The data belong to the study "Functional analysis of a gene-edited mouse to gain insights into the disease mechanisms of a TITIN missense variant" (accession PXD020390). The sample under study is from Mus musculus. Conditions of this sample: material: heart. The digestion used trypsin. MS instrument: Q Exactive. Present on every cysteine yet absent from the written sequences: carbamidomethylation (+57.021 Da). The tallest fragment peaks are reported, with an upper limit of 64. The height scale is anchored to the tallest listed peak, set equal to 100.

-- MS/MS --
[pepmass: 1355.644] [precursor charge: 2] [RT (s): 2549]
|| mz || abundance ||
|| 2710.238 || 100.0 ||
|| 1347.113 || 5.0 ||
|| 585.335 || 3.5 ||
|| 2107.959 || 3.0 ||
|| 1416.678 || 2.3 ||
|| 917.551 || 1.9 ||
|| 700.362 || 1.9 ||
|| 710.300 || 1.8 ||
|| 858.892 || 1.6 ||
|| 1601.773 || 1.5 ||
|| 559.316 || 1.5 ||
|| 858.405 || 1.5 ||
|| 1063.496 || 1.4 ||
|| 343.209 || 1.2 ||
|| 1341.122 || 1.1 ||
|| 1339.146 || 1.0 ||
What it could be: {"NAAGAISPPSEPSDAITCRDDLEAPR": 0.60}
Neutral mass: 2709.273 Da
Assignments:
ion	m/z
y5	585.34
y12	1416.68
y6	700.36
y15²⁺	858.41
y3	343.21